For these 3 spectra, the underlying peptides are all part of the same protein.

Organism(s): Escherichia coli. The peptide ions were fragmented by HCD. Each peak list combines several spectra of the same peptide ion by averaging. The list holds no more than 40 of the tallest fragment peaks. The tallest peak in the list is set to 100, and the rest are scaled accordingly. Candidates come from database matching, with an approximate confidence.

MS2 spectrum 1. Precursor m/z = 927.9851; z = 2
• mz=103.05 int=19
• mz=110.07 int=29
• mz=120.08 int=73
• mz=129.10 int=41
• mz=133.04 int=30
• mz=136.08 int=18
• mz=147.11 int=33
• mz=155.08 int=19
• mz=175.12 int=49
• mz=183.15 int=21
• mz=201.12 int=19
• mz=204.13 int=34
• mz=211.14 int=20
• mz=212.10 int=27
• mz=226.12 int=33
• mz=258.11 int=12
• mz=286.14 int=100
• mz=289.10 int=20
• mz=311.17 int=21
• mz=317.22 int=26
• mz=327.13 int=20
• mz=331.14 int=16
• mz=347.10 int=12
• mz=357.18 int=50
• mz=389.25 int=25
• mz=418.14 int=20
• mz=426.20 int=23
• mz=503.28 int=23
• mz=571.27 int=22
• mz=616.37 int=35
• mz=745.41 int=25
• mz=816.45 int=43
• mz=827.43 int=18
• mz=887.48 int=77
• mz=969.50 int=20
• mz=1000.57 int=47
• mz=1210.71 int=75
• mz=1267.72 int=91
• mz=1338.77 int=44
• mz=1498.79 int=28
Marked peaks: y1 147.11 | y2 204.13 | y3 317.22 | y5 503.28 | y6 616.37 | y7 745.41 | y8 816.45 | y9 887.48 | y10 1000.57 | y12 1210.71 | y13 1267.72 | y14 1338.77 | y15 1498.79 | b3 286.14 | b4 357.18 | y1-H2O 129.10 | int GP 155.08 | int PL-CO 183.15 | int PL 211.14 | int AGP 226.12 | int C[+57.0215]AG 289.10 | int VAC[+57.0215] 331.14 | immonium C(cam) 133.04
Best match: ADVAC[+57.0215]AGPLLAAELDALGK 99%

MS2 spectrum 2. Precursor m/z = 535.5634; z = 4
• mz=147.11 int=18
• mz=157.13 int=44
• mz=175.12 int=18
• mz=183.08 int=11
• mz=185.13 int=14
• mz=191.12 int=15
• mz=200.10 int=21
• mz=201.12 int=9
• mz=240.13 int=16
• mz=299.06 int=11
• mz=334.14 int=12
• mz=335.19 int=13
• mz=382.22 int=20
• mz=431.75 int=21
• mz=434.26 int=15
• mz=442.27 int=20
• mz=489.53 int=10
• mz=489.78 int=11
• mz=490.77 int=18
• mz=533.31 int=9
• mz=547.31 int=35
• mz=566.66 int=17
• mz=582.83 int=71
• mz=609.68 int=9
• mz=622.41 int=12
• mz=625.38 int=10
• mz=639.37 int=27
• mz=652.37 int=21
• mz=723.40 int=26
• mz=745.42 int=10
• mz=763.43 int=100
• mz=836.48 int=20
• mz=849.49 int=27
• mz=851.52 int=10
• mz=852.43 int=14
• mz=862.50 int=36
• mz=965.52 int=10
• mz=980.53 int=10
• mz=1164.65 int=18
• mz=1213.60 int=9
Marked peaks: y1 147.11 | y3 335.19 | y4 434.26 | y8 763.43 | y8²⁺ 382.22 | y9 862.50 | y9²⁺ 431.75 | y17²⁺ 849.49 | y17³⁺ 566.66 | y18³⁺ 609.68 | y19³⁺ 652.37 | y19⁴⁺ 489.53 | b2 185.13 | b4 442.27 | b10²⁺ 547.31 | b11 1164.65 | b11²⁺ 582.83 | b12²⁺ 639.37 | y8-H2O 745.42 | a2 157.13 | y19⁴⁺ M+1 489.78
Best match: ALKEPARPMVAIVGGSKVSTK 99%

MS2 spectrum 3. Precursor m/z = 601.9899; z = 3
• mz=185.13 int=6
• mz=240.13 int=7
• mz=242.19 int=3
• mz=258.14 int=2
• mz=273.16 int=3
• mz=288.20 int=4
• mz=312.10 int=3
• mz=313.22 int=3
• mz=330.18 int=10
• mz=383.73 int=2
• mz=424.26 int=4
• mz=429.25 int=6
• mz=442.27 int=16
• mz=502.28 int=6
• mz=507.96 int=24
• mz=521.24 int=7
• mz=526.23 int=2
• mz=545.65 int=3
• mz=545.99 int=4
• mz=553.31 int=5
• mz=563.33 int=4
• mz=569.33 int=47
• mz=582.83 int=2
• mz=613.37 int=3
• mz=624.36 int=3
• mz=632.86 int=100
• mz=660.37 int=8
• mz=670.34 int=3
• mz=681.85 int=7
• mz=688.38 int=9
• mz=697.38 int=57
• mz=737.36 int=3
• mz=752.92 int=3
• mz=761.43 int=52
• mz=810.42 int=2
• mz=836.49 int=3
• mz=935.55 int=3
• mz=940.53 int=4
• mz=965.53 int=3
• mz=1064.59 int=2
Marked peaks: y13²⁺ 681.85 | b2 185.13 | b3 313.22 | b4 442.27 | b7²⁺ 383.73 | b11²⁺ 582.83 | y3-H3PO4 273.16 | y4-H3PO4 330.18 | y5-H3PO4 429.25 | y7-H3PO4 613.37 | y10-H3PO4 940.53 | y13-H3PO4²⁺ 632.86 | y14-H3PO4²⁺ 697.38 | y14-H2O²⁺ 737.36 | y15-H3PO4²⁺ 761.43 | b4-H2O 424.26 | p-H3PO4³⁺ 569.33 | int KE-H2O 240.13 | int LK 242.19 | int KE 258.14
Best match: ALKEPARPMVAIVGGS[+79.9663]K 99%

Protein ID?
Phosphoglycerate kinase (pgk, P0A799).

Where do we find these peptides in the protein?
ADVACAGPLLAAELDALGK (158-176), ALKEPARPMVAIVGGSK (177-193), ALKEPARPMVAIVGGSKVSTK (177-197).

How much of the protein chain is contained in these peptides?
40 of its 387 residues (10%).